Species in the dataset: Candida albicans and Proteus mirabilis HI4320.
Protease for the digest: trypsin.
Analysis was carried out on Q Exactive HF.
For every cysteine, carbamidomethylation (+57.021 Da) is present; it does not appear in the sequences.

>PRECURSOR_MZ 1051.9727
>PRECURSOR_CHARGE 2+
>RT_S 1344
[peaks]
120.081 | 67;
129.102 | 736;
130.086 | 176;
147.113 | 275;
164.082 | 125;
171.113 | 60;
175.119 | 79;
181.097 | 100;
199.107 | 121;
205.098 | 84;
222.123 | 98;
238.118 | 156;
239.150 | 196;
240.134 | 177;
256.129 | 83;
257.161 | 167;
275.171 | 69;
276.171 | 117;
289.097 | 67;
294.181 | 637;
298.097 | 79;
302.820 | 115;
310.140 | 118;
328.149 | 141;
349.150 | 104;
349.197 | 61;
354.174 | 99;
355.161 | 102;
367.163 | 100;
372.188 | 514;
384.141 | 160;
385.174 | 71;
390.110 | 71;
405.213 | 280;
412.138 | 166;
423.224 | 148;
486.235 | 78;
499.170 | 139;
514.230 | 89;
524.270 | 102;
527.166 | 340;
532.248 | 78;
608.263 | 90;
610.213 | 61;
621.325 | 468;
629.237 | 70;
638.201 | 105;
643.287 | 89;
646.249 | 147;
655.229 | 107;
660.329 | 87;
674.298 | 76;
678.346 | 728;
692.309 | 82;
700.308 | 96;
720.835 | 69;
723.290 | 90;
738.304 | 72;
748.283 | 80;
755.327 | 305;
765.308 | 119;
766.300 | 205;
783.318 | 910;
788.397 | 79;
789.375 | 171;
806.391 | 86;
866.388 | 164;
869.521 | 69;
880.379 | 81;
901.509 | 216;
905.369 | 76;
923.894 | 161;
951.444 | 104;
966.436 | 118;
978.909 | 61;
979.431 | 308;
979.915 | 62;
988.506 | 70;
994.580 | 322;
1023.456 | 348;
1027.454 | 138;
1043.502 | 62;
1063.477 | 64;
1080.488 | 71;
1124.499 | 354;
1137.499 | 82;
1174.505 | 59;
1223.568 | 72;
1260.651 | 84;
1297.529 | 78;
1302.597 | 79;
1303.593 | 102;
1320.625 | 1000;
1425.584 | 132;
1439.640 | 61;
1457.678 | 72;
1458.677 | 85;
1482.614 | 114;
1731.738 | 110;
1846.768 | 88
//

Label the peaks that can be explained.
  147.11 y1 +K
  294.18 y2 +F
  423.22 y3 +E
  524.27 y4 +T
  621.33 y5 +P
  678.35 y6 +G
  806.39 y7 +Q
  966.44 y8 +C
  1023.46 y9 +G
  1124.50 y10 +T
  1223.57 y11 +V
  1320.63 y12 +P
  1457.68 y13 +H
  1731.74 y16 +GGC
  866.39 y16^2
  1846.77 y17 +N(+0.98)
  923.89 y17^2
  257.16 b2 +KQ
  372.19 b3 +N(+0.98)
  486.24 b5 +GG
  646.25 b6 +C
  783.32 b7 +H
  880.38 b8 +P
  979.43 b9 +V
  1080.49 b10 +T
  1137.50 b11 +G
  1297.53 b12 +C
  1425.58 b13 +Q
  1482.61 b14 +G
  905.37 b17^2 +PTE
  978.91 b18^2 +F
  129.10 y1-H2O
  130.09 y1-NH3
  276.17 y2-H2O
  405.21 y3-H2O
  660.33 y6-H2O
  788.40 y7-H2O
  789.38 y7-NH3
  1302.60 y12-H2O
  1303.59 y12-NH3
  720.84 y13-NH3^2
  239.15 b2-H2O
  240.13 b2-NH3
  354.17 b3-H2O
  355.16 b3-NH3
  629.24 b6-NH3
  765.31 b7-H2O
  766.30 b7-NH3
  1063.48 b10-NH3
  755.33 a7
  951.44 a9
  171.11 int(PT-CO)
  181.10 int(PT-H2O)
  199.11 int(PT)
  238.12 int(GPT-H2O)
  256.13 int(GPT)
  289.10 int(CQ)
  298.10 int(CH)
  310.14 int(PTE-H2O)
  328.15 int(PTE)
  385.17 int(GPTE)
  390.11 int(N(+0.98)GGC)
  412.14 int(GGCH)
  643.29 int(PVTGCQ)
  120.08 Imm-F
  1458.68 y13 iso1

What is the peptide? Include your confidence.
#1 KQN(+0.98)GGCHPVTGCQGPTEFK, very high, 99%

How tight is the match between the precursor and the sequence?
Calculated m/z 1051.9728 implies an error of -0.1 ppm.